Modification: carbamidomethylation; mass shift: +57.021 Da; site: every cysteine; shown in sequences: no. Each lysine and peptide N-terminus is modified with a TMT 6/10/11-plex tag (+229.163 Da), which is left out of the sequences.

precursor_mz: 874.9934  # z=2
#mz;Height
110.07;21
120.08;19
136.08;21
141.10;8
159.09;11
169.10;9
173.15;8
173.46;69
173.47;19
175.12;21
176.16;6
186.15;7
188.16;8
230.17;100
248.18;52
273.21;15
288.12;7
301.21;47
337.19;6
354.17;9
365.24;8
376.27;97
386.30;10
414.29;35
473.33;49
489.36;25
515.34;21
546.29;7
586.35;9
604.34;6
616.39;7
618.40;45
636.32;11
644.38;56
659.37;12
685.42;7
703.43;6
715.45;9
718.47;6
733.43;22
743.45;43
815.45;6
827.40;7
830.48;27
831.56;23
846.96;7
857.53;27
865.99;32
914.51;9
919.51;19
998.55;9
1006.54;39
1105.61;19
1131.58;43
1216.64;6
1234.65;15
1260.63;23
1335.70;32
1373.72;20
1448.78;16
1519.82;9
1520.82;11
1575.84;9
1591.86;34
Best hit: ALTEVSWDEIK
ID confidence: 99%
Other contenders: none close
Precursor error: -2.3 ppm | Share of listed intensity explained: 60% | Bonds covered: 10 of 10 | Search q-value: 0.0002 | Observed mass: 1747.972 Da
Explained peaks: 376.27 -> y1, 489.36 -> y2, 618.40 -> y3, 733.43 -> y4, 919.51 -> y5, 1006.54 -> y6, 1105.61 -> y7, 1234.65 -> y8, 1335.70 -> y9, 1448.78 -> y10, 301.21 -> b1, 414.29 -> b2, 515.34 -> b3, 644.38 -> b4, 743.45 -> b5, 830.48 -> b6, 1131.58 -> b8, 1260.63 -> b9, 1373.72 -> b10, 1216.64 -> y8-H2O, 998.55 -> b7-H2O, 273.21 -> a1, 386.30 -> a2, 616.39 -> a4, 715.45 -> a5, 865.99 -> parent-H2O++, 159.09 -> imm(W), 230.17 -> intact tag

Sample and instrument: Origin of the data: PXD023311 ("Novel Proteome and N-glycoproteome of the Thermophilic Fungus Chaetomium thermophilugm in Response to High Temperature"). Organism(s): Thermochaetoides thermophila. Recorded for this sample: strain: CGMCC 3.17990; material: mycelium; medium: CCM medium; time: 3 days growth; temperature: 30, 50 and 55 °C mixed in one TMT set; fraction: 15. The digest was prepared with trypsin. Mass spectrometer Q Exactive Plus, fragmentation HCD.